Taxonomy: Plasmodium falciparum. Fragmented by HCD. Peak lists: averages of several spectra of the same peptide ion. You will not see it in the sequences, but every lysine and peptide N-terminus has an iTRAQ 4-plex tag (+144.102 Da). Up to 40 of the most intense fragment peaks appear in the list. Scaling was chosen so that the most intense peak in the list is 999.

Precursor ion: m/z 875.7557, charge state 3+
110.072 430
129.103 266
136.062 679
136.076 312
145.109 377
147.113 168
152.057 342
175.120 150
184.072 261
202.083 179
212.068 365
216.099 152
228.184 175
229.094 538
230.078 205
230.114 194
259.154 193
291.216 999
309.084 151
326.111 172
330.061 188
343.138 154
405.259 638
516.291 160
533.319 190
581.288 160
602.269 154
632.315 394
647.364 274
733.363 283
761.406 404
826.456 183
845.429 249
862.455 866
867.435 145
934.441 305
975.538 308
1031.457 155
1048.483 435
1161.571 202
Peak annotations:
291.216: y1 +K
405.259: y2 +N
533.319: y3 +Q
647.364: y4 +N
761.406: y5 +N
862.455: y6 +T
975.538: y7 +I
632.315: b5
733.363: b6 +T
934.441: b8 +SN
1048.483: b9 +N
1161.571: b10 +L
516.291: y3-17
845.429: y6-17
1031.457: b9-17
184.072: internal SN-18
202.083: internal SN
216.099: internal TN
229.094: internal NN
343.138: internal NNN
145.109: whole tag
Match: QGSTNTSNNLNNNM(ox)ITNNQNK (99%)
Mods: oxidation on M14
Chemical formula: C97[13C]6H173N35[15N]2O41S
Backbone bonds with an ion: 12 of 20
Order not shown by the fragments: Q1-N5, S7-N8, N11-M14